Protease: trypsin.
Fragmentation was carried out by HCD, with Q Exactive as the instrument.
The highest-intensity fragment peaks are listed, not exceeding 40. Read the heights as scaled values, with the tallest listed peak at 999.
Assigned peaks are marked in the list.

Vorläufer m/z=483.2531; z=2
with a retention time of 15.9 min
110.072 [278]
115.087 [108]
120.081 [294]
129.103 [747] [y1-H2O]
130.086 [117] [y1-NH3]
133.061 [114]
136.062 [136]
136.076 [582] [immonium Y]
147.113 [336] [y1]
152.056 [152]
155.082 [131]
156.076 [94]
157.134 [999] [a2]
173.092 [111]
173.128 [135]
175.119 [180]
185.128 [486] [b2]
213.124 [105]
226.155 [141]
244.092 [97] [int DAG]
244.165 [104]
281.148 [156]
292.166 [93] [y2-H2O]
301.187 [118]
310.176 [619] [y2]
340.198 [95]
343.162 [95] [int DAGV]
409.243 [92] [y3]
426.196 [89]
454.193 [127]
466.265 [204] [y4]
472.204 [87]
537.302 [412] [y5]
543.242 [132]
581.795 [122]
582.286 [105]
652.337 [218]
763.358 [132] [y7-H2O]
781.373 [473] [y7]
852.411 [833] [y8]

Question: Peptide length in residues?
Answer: 9 amino acid residues.

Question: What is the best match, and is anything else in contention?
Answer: IAEDAGVYK
Confidence: 0.99

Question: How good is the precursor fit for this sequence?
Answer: The m/z should be 483.2506 in theory, so the error is +5.3 ppm.

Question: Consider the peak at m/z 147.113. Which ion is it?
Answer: Ion y1 is the peak at m/z 147.113: the last residue (K), charge 1+.